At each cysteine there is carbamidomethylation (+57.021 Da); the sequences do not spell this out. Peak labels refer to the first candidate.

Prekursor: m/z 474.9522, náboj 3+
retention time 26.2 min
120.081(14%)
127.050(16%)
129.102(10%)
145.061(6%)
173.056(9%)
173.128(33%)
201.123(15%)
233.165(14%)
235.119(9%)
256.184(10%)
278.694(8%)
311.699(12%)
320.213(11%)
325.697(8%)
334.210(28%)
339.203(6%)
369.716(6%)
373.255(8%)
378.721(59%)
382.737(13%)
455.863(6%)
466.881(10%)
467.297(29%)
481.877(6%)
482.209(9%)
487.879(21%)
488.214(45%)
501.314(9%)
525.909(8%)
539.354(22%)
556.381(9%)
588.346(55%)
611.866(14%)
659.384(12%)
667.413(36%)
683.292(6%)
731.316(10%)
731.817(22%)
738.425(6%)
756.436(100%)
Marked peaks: 756.436 -> y7+; 378.721 -> y7++; 588.346 -> y5+; 667.413 -> b6+; 173.128 -> a2+; 467.297 -> internal KPIQ; 334.210 -> b6++; 539.354 -> b5+; 201.123 -> b2+; 611.866 -> y11++; 382.737 -> b7++; 659.384 -> y6+; 501.314 -> y4+; 373.255 -> y3+; 325.697 -> b6-NH3++; 738.425 -> y7-H2O+; 339.203 -> internal PIQ; 369.716 -> y7-H2O++
Candidate: SIKPIQPASQVVR, secure
PTMs: none; Chemical formula: C63H111N19O18; Precursor neutral mass: 1421.835 Da; Stretches of unproven order: S1-I2, K3-I5, V11-R13

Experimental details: Sample conditions: run type: standard. Fragmentation: HCD. No biological sample was used; the peptides were synthesised.